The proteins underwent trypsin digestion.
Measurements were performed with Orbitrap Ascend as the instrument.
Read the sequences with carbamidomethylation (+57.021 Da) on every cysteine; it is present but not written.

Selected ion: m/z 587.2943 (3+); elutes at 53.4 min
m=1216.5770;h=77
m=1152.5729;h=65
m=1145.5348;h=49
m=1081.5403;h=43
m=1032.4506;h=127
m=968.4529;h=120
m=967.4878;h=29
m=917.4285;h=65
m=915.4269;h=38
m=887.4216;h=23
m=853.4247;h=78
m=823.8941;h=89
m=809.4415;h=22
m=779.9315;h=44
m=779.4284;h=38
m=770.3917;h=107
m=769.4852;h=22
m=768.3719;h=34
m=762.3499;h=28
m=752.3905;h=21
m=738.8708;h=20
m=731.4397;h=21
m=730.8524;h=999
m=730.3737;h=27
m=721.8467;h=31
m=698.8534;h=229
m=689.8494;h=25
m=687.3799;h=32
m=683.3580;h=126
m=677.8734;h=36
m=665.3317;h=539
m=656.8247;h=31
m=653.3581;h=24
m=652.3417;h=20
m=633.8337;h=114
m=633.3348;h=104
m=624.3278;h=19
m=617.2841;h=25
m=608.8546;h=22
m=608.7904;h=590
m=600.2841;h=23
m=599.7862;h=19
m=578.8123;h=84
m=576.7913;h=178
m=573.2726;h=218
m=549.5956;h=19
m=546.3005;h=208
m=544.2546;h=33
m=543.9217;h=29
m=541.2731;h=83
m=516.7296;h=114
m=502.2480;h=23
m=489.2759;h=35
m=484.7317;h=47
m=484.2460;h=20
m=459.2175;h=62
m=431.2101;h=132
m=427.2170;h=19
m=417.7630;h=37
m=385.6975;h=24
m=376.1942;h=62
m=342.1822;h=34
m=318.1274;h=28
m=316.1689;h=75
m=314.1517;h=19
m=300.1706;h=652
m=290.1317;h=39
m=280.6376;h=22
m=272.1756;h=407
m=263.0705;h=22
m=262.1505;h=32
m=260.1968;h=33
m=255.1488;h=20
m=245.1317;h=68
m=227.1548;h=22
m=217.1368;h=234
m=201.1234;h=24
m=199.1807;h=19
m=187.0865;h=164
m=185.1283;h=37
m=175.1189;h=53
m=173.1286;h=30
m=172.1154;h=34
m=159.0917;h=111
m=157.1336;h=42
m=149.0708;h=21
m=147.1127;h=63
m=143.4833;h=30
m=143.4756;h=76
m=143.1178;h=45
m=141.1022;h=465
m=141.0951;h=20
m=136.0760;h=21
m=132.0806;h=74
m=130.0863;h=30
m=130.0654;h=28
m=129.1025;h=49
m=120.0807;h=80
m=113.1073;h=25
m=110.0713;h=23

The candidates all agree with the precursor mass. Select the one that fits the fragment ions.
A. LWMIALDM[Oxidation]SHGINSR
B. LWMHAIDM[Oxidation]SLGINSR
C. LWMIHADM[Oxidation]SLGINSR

A, i.e. LWMIALDM[Oxidation]SHGINSR. Totals of matched b and y ions: 22 for A, 11 for B and 13 for C.

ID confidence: confident, 99%
Fragment assignments: [(175.1189, "y_1"), (262.1505, "y_2"), (376.1942, "y_3"), (489.2759, "y_4"), (546.3005, "y_5"), (683.3580, "y_6"), (342.1822, "y_6++"), (770.3917, "y_7"), (385.6975, "y_7++"), (917.4285, "y_8"), (459.2175, "y_8++"), (1032.4506, "y_9"), (516.7296, "y_9++"), (1145.5348, "y_10"), (573.2726, "y_10++"), (1216.5770, "y_11"), (608.7904, "y_11++"), (665.3317, "y_12++"), (730.8524, "y_13++"), (823.8941, "y_14++"), (549.5956, "y_14+++"), (300.1706, "b_2"), (431.2101, "b_3"), (853.4247, "y_8-CH4SO"), (427.2170, "y_8-CH4SO++"), (968.4529, "y_9-CH4SO"), (484.7317, "y_9-CH4SO++"), (1081.5403, "y_10-CH4SO"), (541.2731, "y_10-CH4SO++"), (1152.5729, "y_11-CH4SO"), (576.7913, "y_11-CH4SO++"), (599.7862, "y_11-H2O++"), (633.3348, "y_12-CH4SO++"), (656.8247, "y_12-NH3++"), (698.8534, "y_13-CH4SO++"), (721.8467, "y_13-H2O++"), (272.1756, "a_2"), (157.1336, "int IA-CO"), (185.1283, "int IA"), (217.1368, "int MI-CO"), (245.1317, "int MI"), (263.0705, "int DM[Oxidation]"), (290.1317, "int WM-CO"), (316.1689, "int MIA"), (318.1274, "int WM"), (502.2480, "int WMIA"), (110.0713, "Imm-H"), (159.0917, "Imm-W"), (600.2841, "y_11-H2O++ M+1"), (633.8337, "y_12-CH4SO++ M+1")]